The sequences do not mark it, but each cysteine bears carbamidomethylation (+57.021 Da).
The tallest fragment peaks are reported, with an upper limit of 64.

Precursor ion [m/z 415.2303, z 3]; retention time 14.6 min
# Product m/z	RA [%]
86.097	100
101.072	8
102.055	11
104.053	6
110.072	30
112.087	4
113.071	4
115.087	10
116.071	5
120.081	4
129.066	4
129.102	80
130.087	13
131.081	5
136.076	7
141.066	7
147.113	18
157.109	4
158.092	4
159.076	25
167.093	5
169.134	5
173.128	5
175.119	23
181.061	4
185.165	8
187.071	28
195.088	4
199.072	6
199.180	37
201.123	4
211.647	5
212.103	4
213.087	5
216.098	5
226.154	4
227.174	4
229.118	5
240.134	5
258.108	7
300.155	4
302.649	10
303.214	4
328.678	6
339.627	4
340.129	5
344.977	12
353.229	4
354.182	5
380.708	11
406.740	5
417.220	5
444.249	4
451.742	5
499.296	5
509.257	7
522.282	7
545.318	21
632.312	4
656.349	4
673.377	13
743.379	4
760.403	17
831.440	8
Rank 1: LIDAASQGNARK
Match probability: 99%
PTMs: none
Share of listed intensity explained: 54%
Bonds covered: 8 of 11
Source protein: Pseudouridine metabolizing bifunctional protein (EmuJ_001035600, A0A068YDK4)
Position in protein: 110-121
Organism: Echinococcus multilocularis
Neutral mass: 1242.669 Da
Annotation: 147.113: y1 +K | 303.214: y2 +R | 545.318: y5 +GNA | 673.377: y6 +Q | 760.403: y7 +S | 380.708: y7 2+ | 831.440: y8 +A | 451.742: y9 2+ +A | 509.257: y10 2+ +D | 227.174: b2 +LI | 129.102: y1-H2O | 130.087: y1-NH3 | 656.349: y6-NH3 | 328.678: y6-NH3 2+ | 743.379: y7-NH3 | 199.180: a2 | 258.108: internal DAA | 300.155: internal IDA | 86.097: imm L/I | 101.072: imm Q | 112.087: imm R-NH3

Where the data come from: Taxonomy: Echinococcus multilocularis. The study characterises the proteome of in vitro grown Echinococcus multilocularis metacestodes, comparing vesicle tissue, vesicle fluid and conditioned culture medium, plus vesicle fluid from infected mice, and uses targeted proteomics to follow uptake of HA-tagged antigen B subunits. Sample conditions: material: metacestode vesicle tissue; method: nanoLC C18, Q Exactive, data-dependent label-free. Digestion: trypsin. Tandem mass spectra were obtained by HCD.